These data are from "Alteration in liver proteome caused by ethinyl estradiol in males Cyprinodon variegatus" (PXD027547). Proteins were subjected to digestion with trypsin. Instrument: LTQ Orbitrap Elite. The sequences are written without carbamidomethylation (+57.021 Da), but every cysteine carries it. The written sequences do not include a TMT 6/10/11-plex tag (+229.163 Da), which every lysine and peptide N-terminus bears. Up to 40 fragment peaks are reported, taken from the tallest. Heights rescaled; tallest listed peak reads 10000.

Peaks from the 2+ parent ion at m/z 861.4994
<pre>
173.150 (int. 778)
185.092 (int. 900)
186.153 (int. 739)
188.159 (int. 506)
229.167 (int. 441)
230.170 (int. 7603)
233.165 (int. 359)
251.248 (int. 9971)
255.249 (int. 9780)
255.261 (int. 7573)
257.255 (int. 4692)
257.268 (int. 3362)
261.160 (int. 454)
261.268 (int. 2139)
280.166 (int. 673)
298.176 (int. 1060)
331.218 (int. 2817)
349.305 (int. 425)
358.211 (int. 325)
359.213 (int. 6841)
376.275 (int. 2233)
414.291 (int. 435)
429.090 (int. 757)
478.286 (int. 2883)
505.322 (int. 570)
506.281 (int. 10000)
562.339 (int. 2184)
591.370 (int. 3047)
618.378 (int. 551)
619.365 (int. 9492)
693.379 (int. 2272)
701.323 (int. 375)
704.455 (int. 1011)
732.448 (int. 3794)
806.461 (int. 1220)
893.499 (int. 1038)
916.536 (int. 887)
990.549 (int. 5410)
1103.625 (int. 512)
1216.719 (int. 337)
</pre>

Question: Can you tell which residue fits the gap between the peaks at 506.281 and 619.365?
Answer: The distance between the peaks is 113.084, which fits the residue mass of leucine or isoleucine (L/I), 113.084.

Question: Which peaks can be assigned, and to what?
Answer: 376.275: y1 +K, 505.322: y2 +E, 562.339: y3 +G, 693.379: y4 +M, 806.461: y5 +I, 893.499: y6 +S, 990.549: y7 +P, 1103.625: y8 +L, 1216.719: y9 +L, 359.213: b1 +E, 506.281: b2 +F, 619.365: b3 +L, 732.448: b4 +L, 916.536: b6 +PS, 331.218: a1, 478.286: a2, 591.370: a3, 704.455: a4, 185.092: int PS, 233.165: int FL-CO, 261.160: int FL, 280.166: int LPS-H2O, 298.176: int LPS, 230.170: cleaved tag

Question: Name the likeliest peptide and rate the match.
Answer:
- EFLLPSIMGEK (prob. 99%)

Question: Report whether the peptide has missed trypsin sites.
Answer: No missed sites.

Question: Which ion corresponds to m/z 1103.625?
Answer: m/z 1103.625 is assigned as y8, that is, the last 8 residues (LPSIMGEK), charge 1+.

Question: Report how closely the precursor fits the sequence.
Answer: The m/z calculates to 861.4992, so the error is +0.2 ppm.